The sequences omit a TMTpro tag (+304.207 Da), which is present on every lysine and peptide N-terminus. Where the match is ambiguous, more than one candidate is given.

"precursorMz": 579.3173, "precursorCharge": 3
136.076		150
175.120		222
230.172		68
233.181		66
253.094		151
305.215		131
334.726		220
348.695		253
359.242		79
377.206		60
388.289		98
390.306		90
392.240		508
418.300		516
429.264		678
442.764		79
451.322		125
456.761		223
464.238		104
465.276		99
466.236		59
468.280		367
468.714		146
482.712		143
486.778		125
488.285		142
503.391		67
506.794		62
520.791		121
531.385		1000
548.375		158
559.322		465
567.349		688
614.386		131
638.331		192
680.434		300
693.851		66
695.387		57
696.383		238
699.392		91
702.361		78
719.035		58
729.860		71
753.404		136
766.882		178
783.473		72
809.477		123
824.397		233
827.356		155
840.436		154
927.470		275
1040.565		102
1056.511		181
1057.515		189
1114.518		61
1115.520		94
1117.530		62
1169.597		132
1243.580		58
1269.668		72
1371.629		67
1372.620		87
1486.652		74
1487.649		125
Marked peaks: [(136.076, "imm. Y"), (175.120, "y1"), (305.215, "whole tag"), (348.695, "y6++"), (359.242, "y3"), (377.206, "y7++"), (464.238, "y9++"), (468.280, "b1"), (488.285, "y4"), (559.322, "y5"), (567.349, "b2"), (680.434, "b3"), (696.383, "y6"), (753.404, "y7"), (809.477, "b4"), (840.436, "y8"), (927.470, "y9"), (1040.565, "b7"), (1056.511, "y10"), (1057.515, "y10 isotope"), (1169.597, "y11")]
Best candidate: YVIESSGHAELAR (99%)
Elemental formula: C70[13C]7H123N19[15N]2O24
Share of listed intensity explained: 39%
Bonds covered: 11 of 12
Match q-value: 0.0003
Protein match: Synaptopodin (Synpo, Q8CC35)
Taxon: Mus musculus
Observed mass: 1734.930 Da
Order not fixed by the main ion series: L11-A12

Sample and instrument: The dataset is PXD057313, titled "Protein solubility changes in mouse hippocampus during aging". The sample originates from Mus musculus. Sample conditions: run type: fraction series; material: hippocampus; fraction: 40. The peptides come from proteins digested with trypsin. MS2 spectra: HCD, acquired on Orbitrap Exploris 480.